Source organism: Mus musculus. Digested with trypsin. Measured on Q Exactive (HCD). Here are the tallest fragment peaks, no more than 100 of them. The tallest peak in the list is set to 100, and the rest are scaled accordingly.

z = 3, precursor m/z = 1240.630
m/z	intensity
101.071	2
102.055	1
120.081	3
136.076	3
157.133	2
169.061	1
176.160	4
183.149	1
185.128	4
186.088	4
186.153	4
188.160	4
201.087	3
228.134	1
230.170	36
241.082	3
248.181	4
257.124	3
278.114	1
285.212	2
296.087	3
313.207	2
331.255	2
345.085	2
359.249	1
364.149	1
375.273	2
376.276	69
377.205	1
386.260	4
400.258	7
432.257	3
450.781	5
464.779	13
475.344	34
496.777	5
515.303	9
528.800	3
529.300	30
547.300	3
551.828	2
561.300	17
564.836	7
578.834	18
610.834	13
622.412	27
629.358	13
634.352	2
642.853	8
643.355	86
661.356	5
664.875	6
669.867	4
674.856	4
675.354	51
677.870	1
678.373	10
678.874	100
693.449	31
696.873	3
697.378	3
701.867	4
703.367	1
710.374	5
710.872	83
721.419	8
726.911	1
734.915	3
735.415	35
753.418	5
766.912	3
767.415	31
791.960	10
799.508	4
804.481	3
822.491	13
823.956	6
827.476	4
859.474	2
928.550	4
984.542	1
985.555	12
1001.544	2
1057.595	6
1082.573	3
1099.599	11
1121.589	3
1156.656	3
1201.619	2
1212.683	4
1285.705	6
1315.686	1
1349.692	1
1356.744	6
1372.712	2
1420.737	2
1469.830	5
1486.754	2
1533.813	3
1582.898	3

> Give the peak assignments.
376.276 y1+, 475.344 y2+, 622.412 y3+, 693.449 y4+, 822.491 y5+, 985.555 y6+, 1099.599 y7+, 1212.683 y8+, 1315.686 y9+, 1372.712 y10+, 1486.754 y11+, 377.205 b1+, 432.257 b3++, 496.777 b4++, 1121.589 b5+, 561.300 b5++, 610.834 b6++, 1349.692 b7+, 675.354 b7++, 1420.737 b8+, 710.872 b8++, 1533.813 b9+, 767.415 b9++, 823.956 b10++, 859.474 b11++, 359.249 y1-NH3+, 804.481 y5-H2O+, 1082.573 y7-NH3+, 799.508 b3-CH4SO+, 928.550 b4-CH4SO+, 1057.595 b5-CH4SO+, 1156.656 b6-CH4SO+, 1285.705 b7-CH4SO+, 1356.744 b8-CH4SO+, 701.867 b8-H2O++, 1469.830 b9-CH4SO+, 1582.898 b10-CH4SO+, 157.133 AL-CO internal, 185.128 AL internal, 186.088 GQ internal, 201.087 EA internal, 228.134 IN internal, 257.124 AGQ internal, 278.114 NY internal, 364.149 YEA internal, 101.071 Q immonium, 102.055 E immonium, 120.081 F immonium, 136.076 Y immonium, 230.170 cleaved tag

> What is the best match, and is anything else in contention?
[+229.1629]-M[+15.9949]K[+229.1629]EEEVEALLAGQEDSNGCINYEAFVK[+229.1629] [almost certain, 99%]

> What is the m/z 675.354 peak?
At m/z 675.354: b7++, corresponding to the first 7 residues (MKEEEVE), charge 2+.